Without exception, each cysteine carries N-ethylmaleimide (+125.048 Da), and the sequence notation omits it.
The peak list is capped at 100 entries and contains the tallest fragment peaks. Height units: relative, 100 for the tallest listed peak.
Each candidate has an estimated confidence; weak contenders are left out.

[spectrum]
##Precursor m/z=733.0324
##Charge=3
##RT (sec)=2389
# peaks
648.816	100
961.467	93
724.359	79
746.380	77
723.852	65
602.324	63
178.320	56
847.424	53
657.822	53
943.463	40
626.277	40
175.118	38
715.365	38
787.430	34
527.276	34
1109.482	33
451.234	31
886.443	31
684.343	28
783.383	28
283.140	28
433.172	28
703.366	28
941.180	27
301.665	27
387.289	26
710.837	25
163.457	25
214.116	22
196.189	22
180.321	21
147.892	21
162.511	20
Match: LAADGVSTPAPGGAAGGTGSPTQTR 90%
Elemental formula: C90H149N29O35; Monoisotopic mass: 2196.0771 Da; Error: -0.8 ppm; Explained intensity: 53%; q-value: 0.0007; Precursor neutral mass: 2196.075 Da
Peak identities:
- y1, 175.118
- int. APGG, 283.140
- y5++, 301.665
- b6, 527.276
- y5, 602.324
- y15-H2O++, 648.816
- y15++, 657.822
- b8, 715.365
- y7, 746.380
- y18-H2O++, 783.383
- y8, 847.424
- y9-H2O, 886.443
- y10-H2O, 943.463
- y10, 961.467

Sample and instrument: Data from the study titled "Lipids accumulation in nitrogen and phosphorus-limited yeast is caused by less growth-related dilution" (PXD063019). Species listed for the study: Yarrowia lipolytica and Rhodotorula toruloides. Sample details: strain: IFO0880; material: cells; method: label-free data-dependent acquisition, Orbitrap Fusion Lumos. The protease used was trypsin. Method used for fragmentation: HCD.